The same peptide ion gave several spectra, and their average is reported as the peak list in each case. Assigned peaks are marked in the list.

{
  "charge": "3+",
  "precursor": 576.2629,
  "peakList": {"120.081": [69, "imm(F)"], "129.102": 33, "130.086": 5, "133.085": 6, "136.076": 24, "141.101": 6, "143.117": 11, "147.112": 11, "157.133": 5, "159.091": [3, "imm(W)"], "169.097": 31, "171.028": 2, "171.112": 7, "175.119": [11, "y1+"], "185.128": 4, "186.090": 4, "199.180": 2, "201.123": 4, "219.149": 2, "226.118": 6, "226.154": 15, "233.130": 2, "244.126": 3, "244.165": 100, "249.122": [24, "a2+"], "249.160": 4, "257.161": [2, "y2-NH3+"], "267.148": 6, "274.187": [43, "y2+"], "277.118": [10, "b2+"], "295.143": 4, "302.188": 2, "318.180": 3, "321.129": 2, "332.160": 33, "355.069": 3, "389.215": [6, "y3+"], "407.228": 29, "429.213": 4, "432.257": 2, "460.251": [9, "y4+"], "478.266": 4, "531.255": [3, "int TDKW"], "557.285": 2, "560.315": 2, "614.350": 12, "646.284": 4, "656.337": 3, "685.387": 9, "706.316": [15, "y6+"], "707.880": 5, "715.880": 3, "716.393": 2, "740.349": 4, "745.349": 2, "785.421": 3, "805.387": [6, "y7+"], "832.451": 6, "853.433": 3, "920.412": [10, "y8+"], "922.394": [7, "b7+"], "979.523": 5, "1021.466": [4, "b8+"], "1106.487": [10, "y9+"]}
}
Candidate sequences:
1. FETDKWDVMDADVR, probability 0.99
Backbone bonds with an ion: 9 of 13
Protein: AsmA family protein YhjG (yhjG, P37645)
Residues: 405-418
Stretches of unproven order: F1-E2, T3-K5, M9-D10

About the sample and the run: Origin (species): Escherichia coli. Note that fragmentation was by HCD.